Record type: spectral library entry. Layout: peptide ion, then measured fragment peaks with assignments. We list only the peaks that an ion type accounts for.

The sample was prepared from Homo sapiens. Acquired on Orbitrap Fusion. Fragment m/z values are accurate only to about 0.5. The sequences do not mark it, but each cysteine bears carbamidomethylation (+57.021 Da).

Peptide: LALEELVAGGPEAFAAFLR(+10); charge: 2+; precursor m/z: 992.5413
* {185.13, 304} (y1 or b2)
* {298.20, 188} (y2 or b3)
* {409.25, 93} (b4-H2O)
* {427.21, 146} (b4)
* {445.30, 106} (y3)
* {498.26, 110} (y4-H2O)
* {499.32, 111} (y4-NH3)
* {538.27, 133} (b5-H2O)
* {556.29, 202} (b5)
* {587.32, 114} (y5)
* {641.40, 87} (a6)
* {669.33, 112} (b6)
* {734.35, 88} (y6)
* {805.42, 101} (y7)
* {1031.50, 256} (y9)
* {1088.55, 410} (y10)
* {1089.51, 256} (y10 iso1)
* {1145.56, 989} (y11)
* {1146.57, 664} (y11 iso1)
* {1216.56, 999} (y12)
* {1217.55, 867} (y12 iso1)
* {1315.61, 461} (y13)
* {1316.63, 426} (y13 iso1)
* {1428.68, 198} (y14)
* {1429.67, 170} (y14 iso1)
* {1557.68, 93} (y15)
Reliability: firm

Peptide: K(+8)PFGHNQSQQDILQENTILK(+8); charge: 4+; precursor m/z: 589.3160
* {216.09, 151} (b2-H2O)
* {234.09, 107} (b2)
* {268.12, 159} (y2)
* {345.11, 110} (b6^2)
* {409.32, 141} (b7^2)
* {438.15, 191} (b4)
* {482.27, 114} (y4)
* {575.30, 146} (b5)
* {580.85, 270} (b10^2)
* {596.30, 146} (y5)
* {629.55, 397} (b11-H2O^2)
* {638.39, 999} (b11^2)
* {695.29, 109} (b12^2)
* {725.42, 202} (y6)
* {817.38, 187} (b7)
* {836.42, 267} (y7-NH3)
* {837.39, 172} (y7-NH3 iso1)
* {853.42, 316} (y7)
* {854.44, 153} (y7 iso1)
* {966.50, 240} (y8)
* {967.53, 121} (y8 iso1)
Reliability: firm